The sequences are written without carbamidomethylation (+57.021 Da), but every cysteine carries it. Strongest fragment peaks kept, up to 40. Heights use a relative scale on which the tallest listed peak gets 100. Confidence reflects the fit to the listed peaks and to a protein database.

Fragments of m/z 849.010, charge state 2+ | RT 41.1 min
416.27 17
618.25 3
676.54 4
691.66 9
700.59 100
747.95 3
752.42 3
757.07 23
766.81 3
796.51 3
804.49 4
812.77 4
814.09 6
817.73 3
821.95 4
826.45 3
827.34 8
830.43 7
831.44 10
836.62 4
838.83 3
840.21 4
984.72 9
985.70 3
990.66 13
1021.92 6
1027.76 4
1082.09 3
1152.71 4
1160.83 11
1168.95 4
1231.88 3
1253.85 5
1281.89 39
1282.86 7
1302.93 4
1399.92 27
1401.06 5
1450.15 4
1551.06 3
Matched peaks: y4+ (416.27); y6+ (676.54); y14-H2O++ (691.66); y14++ (700.59); y15++ (757.07); prec-H2O++ (840.21); y9+ (990.66); b11+ (1021.92); y11+ (1160.83); b12+ (1168.95); y12+ (1231.88); a13+ (1253.85); b13+ (1281.89); b13+ iso1 (1282.86); y13+ (1302.93); y14+ (1399.92); y14+ iso1 (1401.06); b15+ (1450.15); b16+ (1551.06)
Peptide: AIIPAAGLGTRFLPATK
Certainty: 99%
Chemical formula: C79H133N21O20; Calculated mass: 1696.0036 Da; Organism: Bacillus subtilis; Measured neutral mass: 1696.005 Da; Residues the ladder does not order: A1-I2, G7-L8, G9-R11, P14-A15

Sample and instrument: Taxonomy: Bacillus subtilis subsp. subtilis str. 168. Sample details: strain: 168 trp+; material: cells (intracellular proteins); extract: Lys-C digest; method: LTQ Orbitrap Elite, CID. The technique used to fragment the peptides was CID. Low-resolution MS/MS; allow 0.5 m/z on fragment masses.